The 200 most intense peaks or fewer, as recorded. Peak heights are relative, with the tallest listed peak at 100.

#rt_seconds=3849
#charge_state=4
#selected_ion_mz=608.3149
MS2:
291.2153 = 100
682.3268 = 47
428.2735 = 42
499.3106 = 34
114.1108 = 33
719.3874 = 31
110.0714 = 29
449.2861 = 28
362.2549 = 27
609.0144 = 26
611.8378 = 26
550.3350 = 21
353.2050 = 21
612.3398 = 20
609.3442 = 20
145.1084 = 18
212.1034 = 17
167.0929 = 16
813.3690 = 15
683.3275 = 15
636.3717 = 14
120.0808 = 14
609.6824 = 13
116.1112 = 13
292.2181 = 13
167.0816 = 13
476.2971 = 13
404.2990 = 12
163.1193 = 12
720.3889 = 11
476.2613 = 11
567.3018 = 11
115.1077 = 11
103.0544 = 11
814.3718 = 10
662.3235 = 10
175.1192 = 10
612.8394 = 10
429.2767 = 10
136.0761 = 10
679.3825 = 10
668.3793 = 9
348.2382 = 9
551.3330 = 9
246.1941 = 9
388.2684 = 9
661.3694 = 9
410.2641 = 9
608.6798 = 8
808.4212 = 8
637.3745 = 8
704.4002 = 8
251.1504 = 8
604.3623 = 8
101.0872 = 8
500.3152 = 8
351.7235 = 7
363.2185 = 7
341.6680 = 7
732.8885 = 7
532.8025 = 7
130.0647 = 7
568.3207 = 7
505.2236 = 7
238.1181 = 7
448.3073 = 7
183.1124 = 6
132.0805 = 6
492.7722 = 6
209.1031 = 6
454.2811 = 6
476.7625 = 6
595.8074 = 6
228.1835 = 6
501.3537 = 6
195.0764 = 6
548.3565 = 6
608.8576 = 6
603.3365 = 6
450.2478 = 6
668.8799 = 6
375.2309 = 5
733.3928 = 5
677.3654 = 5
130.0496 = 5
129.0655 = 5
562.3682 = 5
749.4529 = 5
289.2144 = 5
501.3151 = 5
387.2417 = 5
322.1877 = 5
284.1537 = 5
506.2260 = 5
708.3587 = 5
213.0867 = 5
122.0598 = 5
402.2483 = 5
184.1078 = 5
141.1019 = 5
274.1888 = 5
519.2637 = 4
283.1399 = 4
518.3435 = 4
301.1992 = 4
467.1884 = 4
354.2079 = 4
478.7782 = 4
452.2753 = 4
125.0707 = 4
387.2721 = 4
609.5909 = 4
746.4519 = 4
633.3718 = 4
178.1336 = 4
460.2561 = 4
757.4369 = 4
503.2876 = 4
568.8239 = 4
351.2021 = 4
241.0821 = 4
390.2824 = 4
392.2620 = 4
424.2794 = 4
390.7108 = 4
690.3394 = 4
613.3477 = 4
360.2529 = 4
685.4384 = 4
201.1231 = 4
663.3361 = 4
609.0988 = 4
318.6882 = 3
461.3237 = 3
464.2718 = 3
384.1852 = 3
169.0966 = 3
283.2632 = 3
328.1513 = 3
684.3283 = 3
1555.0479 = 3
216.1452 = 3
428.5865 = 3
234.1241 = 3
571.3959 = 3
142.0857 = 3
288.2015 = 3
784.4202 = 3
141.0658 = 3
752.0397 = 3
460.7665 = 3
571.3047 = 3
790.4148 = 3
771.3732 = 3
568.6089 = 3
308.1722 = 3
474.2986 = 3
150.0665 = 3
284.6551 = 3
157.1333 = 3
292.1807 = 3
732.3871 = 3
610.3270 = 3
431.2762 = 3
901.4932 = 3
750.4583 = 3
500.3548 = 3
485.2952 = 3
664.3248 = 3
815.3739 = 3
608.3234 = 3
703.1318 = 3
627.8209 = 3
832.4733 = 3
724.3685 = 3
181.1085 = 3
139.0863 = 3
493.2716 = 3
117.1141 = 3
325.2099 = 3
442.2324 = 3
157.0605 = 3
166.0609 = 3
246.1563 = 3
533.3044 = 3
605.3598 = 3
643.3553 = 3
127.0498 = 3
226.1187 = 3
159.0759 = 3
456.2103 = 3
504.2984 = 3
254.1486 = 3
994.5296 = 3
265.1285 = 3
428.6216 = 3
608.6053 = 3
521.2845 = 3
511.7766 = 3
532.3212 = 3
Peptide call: (itraq4)-AHVDDMPNALSALSDLHAHK(itraq4) [very high, 99%]
Modified residues: an iTRAQ 4-plex tag on the N-terminus and an iTRAQ 4-plex tag on K20; Monoisotopic mass: 2429.2365 Da; Precursor mass error: -2.5 ppm; Explained intensity: 42%; Bond coverage: 16 of 19; Source protein: Hemoglobin subunit alpha (HBA1, P69905); Position in protein: 72-91; Species: Homo sapiens; Stretches of unproven order: P7-A9, S14-D15
Ion assignments: 110.0714 H immonium; 114.1108 reporter; 115.1077 reporter; 116.1112 reporter; 117.1141 reporter; 145.1084 tag ion; 216.1452 b1; 274.1888 y1-17; 283.1399 int. PNA; 284.1537 b4(2+); 284.6551 b4(2+)+i; 291.2153 y1; 292.2181 y1+i; 318.6882 y4(2+); 322.1877 int. LHA; 325.2099 a2; 341.6680 b5(2+); 353.2050 b2; 354.2079 b2+i; 375.2309 y5(2+); 410.2641 y2-18; 424.2794 a3; 428.2735 y2; 429.2767 y2+i; 452.2753 b3; 467.1884 int. HVDD; 476.2613 y7(2+); 476.7625 y7(2+)+i; 499.3106 y3; 500.3152 y3+i; 501.3151 y3+2i; 532.8025 y8(2+); 533.3044 y8(2+)+i; 567.3018 b4; 568.3207 y9(2+); 568.8239 y9(2+)+i; 611.8378 y10(2+); 612.3398 y10(2+)+i; 612.8394 y10(2+)+2i; 636.3717 y4; 637.3745 y4+i; 668.3793 y11(2+); 668.8799 y11(2+)+i; 682.3268 b5; 683.3275 b5+i; 684.3283 b5+2i; 749.4529 y5; 750.4583 y5+i; 813.3690 b6; 814.3718 b6+i; 815.3739 b6+2i

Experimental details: This one is from Homo sapiens. Conditions of this sample: material: brain vessel tissue; groups in itraq mix: control and three intracranial aneurysm subgroups (pooled). The protease used was trypsin. Acquired on LTQ Orbitrap with HCD.